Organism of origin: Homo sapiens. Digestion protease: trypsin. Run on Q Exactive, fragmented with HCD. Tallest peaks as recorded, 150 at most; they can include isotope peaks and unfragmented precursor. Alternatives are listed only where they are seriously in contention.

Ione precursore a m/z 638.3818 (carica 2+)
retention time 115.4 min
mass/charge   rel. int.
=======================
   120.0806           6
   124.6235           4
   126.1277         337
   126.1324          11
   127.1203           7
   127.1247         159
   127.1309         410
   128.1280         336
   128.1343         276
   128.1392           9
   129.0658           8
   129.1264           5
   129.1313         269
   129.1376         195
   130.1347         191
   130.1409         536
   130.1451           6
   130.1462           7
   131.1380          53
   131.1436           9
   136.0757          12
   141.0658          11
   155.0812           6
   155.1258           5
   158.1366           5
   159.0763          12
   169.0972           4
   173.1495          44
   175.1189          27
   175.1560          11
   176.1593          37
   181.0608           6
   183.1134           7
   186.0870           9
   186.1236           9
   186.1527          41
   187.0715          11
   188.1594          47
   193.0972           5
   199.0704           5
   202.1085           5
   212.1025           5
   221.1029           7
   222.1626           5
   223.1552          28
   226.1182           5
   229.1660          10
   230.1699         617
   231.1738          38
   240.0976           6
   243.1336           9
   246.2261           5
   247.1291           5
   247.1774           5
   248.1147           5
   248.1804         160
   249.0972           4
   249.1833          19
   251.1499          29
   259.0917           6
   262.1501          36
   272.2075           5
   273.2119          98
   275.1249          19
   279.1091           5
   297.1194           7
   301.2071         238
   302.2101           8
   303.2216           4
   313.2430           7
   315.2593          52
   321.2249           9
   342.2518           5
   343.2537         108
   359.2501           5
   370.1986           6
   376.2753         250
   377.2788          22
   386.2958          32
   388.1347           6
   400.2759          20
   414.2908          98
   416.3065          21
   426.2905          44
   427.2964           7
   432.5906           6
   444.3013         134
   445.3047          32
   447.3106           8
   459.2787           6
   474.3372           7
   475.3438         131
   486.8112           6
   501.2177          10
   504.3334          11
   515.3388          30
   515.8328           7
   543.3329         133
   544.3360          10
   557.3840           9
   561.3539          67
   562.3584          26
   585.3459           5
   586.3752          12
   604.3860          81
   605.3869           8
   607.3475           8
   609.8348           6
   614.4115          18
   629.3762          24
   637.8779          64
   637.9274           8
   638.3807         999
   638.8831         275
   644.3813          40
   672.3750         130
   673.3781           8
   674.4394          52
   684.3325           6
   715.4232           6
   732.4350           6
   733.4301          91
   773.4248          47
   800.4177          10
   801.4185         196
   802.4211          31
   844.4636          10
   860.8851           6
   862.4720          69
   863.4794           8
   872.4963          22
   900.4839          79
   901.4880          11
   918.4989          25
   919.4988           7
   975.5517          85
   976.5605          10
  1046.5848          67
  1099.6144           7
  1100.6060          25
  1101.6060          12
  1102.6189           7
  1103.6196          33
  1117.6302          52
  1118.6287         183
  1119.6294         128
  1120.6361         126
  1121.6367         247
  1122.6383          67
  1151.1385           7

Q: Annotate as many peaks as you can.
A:
| m/z | ion |
|---|---|
| 376.2753 | y1 +K[+229.1629] |
| 475.3438 | y2 +V |
| 604.3860 | y3 +E |
| 733.4301 | y4 +E |
| 862.4720 | y5 +E |
| 975.5517 | y6 +L |
| 301.2071 | b1 +[+229.1629]-A |
| 414.2908 | b2 +L |
| 543.3329 | b3 +E |
| 672.3750 | b4 +E |
| 801.4185 | b5 +E |
| 900.4839 | b6 +V |
| 359.2501 | y1-NH3 |
| 586.3752 | y3-H2O |
| 715.4232 | y4-H2O |
| 844.4636 | y5-H2O |
| 273.2119 | a1 |
| 386.2958 | a2 |
| 515.3388 | a3 |
| 644.3813 | a4 |
| 773.4248 | a5 |
| 872.4963 | a6 |
| 629.3762 | precursor-H2O++ |
| 638.3807 | precursor++ |
| 243.1336 | int LE |
| 259.0917 | int EE |
| 388.1347 | int EEE |
| 501.2177 | int LEEE |
| 230.1699 | whole tag |
| 126.1277 | tag reporter |
| 126.1324 | tag reporter |
| 127.1203 | tag reporter |
| 127.1247 | tag reporter |
| 127.1309 | tag reporter |
| 128.1280 | tag reporter |
| 128.1343 | tag reporter |
| 128.1392 | tag reporter |
| 129.1264 | tag reporter |
| 129.1313 | tag reporter |
| 129.1376 | tag reporter |
| 130.1347 | tag reporter |
| 130.1409 | tag reporter |
| 130.1451 | tag reporter |
| 130.1462 | tag reporter |
| 131.1380 | tag reporter |
| 131.1436 | tag reporter |
| 231.1738 | whole tag isotope |
| 302.2101 | b1 isotope |
| 377.2788 | y1 isotope |
| 544.3360 | b3 isotope |
| 605.3869 | y3 isotope |
| 638.8831 | precursor++ isotope |
| 673.3781 | b4 isotope |
| 802.4211 | b5 isotope |
| 863.4794 | y5 isotope |
| 901.4880 | b6 isotope |
| 976.5605 | y6 isotope |

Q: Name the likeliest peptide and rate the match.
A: {"[+229.1629]-ALEEEVK[+229.1629]": "secure"}

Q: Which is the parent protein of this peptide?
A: Rho GTPase-activating protein 25 (ARHGAP25, P42331), residues 626 to 632.

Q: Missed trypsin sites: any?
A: None present.

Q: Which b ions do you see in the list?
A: b1, b2, b3, b4, b5 and b6.

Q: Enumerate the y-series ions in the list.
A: y1, y2, y3, y4, y5 and y6.